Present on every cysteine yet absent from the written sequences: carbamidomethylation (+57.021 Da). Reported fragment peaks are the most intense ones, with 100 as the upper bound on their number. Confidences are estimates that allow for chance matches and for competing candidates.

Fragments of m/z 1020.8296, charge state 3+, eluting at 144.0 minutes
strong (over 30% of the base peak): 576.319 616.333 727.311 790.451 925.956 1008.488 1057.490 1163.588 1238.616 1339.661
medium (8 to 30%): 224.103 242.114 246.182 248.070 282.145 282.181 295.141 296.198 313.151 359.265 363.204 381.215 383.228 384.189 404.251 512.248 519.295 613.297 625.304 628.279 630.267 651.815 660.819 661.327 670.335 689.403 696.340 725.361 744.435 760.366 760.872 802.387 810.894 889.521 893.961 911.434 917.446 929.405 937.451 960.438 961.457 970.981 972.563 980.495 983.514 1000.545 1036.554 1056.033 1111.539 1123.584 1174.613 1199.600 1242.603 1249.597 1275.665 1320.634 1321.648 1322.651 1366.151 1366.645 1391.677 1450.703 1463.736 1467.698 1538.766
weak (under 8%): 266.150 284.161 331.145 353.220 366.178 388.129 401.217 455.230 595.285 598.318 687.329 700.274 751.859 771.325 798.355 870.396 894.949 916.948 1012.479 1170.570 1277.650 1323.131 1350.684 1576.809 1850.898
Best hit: unidentified
Neutral mass: 3059.467 Da

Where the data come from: The proteins underwent trypsin digestion. The instrument in this experiment was Q Exactive HF; ions were fragmented by HCD.